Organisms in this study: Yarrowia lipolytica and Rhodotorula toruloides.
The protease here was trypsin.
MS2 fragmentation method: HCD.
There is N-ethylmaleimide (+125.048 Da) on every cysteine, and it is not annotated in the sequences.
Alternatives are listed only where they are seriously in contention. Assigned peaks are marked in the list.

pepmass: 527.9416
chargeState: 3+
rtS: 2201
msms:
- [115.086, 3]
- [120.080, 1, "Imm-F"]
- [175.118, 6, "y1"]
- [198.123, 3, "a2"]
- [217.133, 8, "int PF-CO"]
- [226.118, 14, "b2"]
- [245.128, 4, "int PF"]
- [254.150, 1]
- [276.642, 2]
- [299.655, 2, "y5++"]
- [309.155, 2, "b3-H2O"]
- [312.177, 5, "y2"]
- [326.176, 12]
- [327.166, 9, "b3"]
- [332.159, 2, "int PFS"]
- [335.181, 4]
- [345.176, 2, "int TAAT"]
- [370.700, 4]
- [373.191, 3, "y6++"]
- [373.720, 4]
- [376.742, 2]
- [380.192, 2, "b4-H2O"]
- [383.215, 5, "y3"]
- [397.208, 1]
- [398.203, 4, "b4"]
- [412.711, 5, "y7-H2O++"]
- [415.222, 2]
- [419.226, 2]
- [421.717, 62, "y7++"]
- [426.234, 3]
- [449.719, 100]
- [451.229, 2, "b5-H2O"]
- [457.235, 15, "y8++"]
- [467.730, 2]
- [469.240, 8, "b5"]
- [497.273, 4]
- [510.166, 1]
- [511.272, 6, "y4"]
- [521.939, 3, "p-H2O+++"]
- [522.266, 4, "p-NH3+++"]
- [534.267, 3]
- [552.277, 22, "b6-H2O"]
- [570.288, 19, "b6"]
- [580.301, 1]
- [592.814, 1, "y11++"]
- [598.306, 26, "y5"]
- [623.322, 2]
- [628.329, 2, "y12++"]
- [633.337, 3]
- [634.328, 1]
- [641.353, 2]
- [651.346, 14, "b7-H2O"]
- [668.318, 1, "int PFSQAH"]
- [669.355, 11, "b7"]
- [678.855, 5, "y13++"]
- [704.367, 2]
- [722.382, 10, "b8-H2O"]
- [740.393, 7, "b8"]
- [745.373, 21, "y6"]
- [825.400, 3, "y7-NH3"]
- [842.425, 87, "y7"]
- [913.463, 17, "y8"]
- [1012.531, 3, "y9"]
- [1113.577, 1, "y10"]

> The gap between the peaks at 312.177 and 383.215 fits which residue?
The residue matching the gap of 71.038 is alanine (A), residue mass 71.037.

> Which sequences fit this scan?
PQTAATVAPFSQAHR (99%)

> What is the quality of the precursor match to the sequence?
Expected m/z 527.9426; deviation -1.9 ppm.

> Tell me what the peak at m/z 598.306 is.
Peak at m/z 598.306, assigned y5: the last 5 residues (SQAHR), charge 1+.

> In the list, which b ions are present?
b2, b3, b4, b5, b6, b7 and b8.